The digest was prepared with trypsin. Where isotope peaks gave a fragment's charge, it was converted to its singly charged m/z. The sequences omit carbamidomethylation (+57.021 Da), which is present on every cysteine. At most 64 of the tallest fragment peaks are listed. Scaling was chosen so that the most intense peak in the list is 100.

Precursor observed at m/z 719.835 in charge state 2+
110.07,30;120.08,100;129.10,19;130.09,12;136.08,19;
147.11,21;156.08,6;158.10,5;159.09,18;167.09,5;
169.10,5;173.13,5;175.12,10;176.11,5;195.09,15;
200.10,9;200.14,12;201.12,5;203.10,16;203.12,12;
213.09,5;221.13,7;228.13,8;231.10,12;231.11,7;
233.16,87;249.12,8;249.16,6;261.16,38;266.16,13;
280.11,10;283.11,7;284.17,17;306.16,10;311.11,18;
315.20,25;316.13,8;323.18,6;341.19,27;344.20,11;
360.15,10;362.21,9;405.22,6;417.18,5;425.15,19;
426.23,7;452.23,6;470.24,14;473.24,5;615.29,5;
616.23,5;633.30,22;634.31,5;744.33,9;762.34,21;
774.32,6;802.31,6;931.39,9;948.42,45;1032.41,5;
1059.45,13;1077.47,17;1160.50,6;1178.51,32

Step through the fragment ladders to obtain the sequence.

The precursor ion (m/z 719.835, charge 2+) has a neutral mass of 1437.655 Da.

y series, C-terminal residue first, counted from water plus a proton (19.018):
y1 147.11: +128.09 = K
y2 284.17: +137.06 = H
y3 341.19: +57.02 = G
y4 470.24: +129.05 = E
y5 633.30: +163.06 = Y
y6 762.34: +129.04 = E
y7 948.42: +186.08 = W
y8 1077.47: +129.05 = E
y9 1178.51: +101.04 = T
Step from the last y ion to MH+: 260.15 = a gap that fits F + L/I (order open)

b ions, from the N-terminus, starting at a proton (1.007):
b2 261.16: +260.15 = a gap that fits F + L/I (order open)
b3 362.21: +101.05 = T

Reading, N- to C-terminus: <gap 260.15>TEWEYEGHK (unresolved stretches are given as masses).

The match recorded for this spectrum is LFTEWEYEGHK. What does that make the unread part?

The gap of 260.15 is LF, calculated 260.152.
Its calculated mass is 1437.656 Da, and the precursor gives 1437.655.

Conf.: near certain, 99%
Peak labels: 147.11 -> y1, 284.17 -> y2, 341.19 -> y3, 470.24 -> y4, 633.30 -> y5, 762.34 -> y6, 948.42 -> y7, 1077.47 -> y8, 1178.51 -> y9, 261.16 -> b2, 362.21 -> b3, 129.10 -> y1-H2O, 130.09 -> y1-NH3, 266.16 -> y2-H2O, 323.18 -> y3-H2O, 452.23 -> y4-H2O, 615.29 -> y5-H2O, 744.33 -> y6-H2O, 931.39 -> y7-NH3, 1059.45 -> y8-H2O, 1160.50 -> y9-H2O, 344.20 -> b3-H2O, 473.24 -> b4-H2O, 233.16 -> a2, 167.09 -> GH-CO internal, 195.09 -> GH internal, 203.10 -> TE-CO internal, 213.09 -> TE-H2O internal, 221.13 -> FT-CO internal, 231.10 -> TE internal, 231.11 -> FT-H2O internal, 249.12 -> FT internal, 316.13 -> EW internal, 417.18 -> TEW internal, 110.07 -> Imm-H, 120.08 -> Imm-F, 136.08 -> Imm-Y, 159.09 -> Imm-W